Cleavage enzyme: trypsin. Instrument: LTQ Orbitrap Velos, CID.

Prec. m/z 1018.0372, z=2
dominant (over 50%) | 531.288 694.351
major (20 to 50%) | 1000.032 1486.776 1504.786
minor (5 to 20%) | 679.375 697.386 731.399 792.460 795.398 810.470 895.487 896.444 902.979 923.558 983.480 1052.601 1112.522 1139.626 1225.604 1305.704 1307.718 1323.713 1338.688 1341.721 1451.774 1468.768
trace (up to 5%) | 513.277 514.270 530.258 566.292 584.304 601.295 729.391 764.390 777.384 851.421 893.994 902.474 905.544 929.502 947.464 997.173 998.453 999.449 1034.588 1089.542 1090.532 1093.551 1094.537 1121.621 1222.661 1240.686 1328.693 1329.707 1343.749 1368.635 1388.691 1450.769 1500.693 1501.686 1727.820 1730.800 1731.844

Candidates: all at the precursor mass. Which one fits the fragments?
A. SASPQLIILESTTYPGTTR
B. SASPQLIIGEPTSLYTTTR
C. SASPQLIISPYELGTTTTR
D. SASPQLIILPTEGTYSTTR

A, SASPQLIILESTTYPGTTR.

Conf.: 99%
Fragment matches: 513.277 = y5-H2O, 531.288 = y5, 566.292 = b6-H2O, 584.304 = b6, 679.375 = b7-H2O, 694.351 = y6, 697.386 = b7, 777.384 = y7-H2O, 792.460 = b8-H2O, 795.398 = y7, 810.470 = b8, 895.487 = y16++, 896.444 = y8, 905.544 = b9-H2O, 923.558 = b9, 983.480 = y9, 1034.588 = b10-H2O, 1052.601 = b10, 1112.522 = y10, 1121.621 = b11-H2O, 1139.626 = b11, 1222.661 = b12-H2O, 1225.604 = y11, 1240.686 = b12, 1323.713 = b13-H2O, 1338.688 = y12, 1341.721 = b13, 1451.774 = y13, 1486.776 = b14-H2O, 1504.786 = b14